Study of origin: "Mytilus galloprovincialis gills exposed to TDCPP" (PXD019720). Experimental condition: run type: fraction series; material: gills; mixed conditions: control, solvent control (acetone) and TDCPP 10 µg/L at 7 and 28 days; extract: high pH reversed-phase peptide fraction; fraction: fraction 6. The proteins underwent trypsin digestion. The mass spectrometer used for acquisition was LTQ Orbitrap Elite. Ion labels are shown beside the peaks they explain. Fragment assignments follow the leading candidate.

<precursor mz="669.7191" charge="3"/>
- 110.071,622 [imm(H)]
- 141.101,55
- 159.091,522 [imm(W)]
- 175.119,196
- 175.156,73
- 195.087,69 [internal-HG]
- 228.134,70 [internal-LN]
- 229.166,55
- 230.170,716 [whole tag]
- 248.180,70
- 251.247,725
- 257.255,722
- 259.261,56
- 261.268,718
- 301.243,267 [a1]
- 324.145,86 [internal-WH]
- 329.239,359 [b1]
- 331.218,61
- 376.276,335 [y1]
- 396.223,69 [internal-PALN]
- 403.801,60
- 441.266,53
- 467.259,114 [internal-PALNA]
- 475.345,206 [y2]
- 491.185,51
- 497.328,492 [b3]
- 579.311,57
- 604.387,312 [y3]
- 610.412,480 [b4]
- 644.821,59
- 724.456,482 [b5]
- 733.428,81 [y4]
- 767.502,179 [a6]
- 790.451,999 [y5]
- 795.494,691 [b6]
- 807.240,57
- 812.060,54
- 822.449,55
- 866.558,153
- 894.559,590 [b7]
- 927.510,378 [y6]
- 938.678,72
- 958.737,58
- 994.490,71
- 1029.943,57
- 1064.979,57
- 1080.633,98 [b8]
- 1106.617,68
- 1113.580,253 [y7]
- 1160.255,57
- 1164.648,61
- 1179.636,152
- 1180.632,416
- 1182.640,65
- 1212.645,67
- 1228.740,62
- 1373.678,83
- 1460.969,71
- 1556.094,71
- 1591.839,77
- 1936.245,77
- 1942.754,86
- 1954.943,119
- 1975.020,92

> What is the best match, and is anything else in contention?
[TMT6plex]-VPALNAVWHGEEVK[TMT6plex]
Posterior probability: 0.99
Other possibilities: n/a

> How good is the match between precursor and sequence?
m/z calculated: 669.7191. Resulting error: 0.0 ppm.

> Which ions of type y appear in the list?
y1, y2, y3, y4, y5, y6 and y7.

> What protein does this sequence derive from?
Dihydrolipoamide acetyltransferase component of pyruvate dehydrogenase complex (MGAL_10B026532, A0A8B6D484), residues 316 to 329 (shared; other genes: 1).